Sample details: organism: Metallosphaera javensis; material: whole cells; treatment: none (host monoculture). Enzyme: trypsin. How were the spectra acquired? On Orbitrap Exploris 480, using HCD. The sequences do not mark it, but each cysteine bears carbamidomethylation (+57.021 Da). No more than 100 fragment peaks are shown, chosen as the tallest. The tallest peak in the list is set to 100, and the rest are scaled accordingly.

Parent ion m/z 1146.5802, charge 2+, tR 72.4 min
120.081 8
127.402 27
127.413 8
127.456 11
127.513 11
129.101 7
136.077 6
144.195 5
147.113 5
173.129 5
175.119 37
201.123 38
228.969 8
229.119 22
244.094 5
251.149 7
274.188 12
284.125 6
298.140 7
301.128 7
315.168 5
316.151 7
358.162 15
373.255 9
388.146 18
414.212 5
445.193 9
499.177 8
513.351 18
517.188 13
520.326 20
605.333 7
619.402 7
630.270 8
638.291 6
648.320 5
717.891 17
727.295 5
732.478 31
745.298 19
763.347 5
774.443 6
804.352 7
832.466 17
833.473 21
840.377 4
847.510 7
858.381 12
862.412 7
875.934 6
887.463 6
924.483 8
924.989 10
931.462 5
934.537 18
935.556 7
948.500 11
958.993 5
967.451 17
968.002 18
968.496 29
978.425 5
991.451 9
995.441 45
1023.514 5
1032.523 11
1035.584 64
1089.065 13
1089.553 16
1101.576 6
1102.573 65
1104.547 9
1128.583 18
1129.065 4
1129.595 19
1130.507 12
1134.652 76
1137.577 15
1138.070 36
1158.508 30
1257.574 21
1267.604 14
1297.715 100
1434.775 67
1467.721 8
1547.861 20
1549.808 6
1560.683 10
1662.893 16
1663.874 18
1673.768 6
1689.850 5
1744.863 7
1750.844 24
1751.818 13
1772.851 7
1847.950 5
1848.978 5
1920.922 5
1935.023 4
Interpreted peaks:
1297.72: y11
1134.65: y10
1434.78: y12
1035.58: y9
995.44: b9
201.12: a2
175.12: y1
1138.07: prec-NH3²⁺
732.48: y6
1158.51: b10
968.50: y17²⁺ iso1
229.12: b2
1257.57: b11
1547.86: y13
520.33: y4
745.30: b7
934.54: y8
968.00: y17²⁺
388.15: internal SGQD
967.45: a9
717.89: y12²⁺
1662.89: y14
358.16: b3
1137.58: prec-H2O²⁺
1089.07: y19²⁺
274.19: y2
1130.51: a10
858.38: b8
1032.52: y18²⁺
1560.68: b14
924.99: y16²⁺ iso1
445.19: b4
373.26: y3
630.27: b6
120.08: immonium F
924.48: y16²⁺
298.14: internal SDL-H2O
301.13: internal HY
847.51: y7
251.15: internal LH
316.15: internal SDL
1772.85: b16
887.46: y15-NH3²⁺
136.08: immonium Y
1673.77: b15
244.09: internal QD
1023.51: y18-H2O²⁺
414.21: internal LHY
727.30: b7-H2O
958.99: y17-H2O²⁺
978.43: b9-NH3
840.38: b8-H2O
Match: DIESGQDLHYVTSDLVFVVR
Reliability: very high, 99%
PTMs: none
Elemental formula: C102H158N26O34
Calculated monoisotopic mass: 2291.1434 Da
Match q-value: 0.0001
Measured neutral mass: 2291.146 Da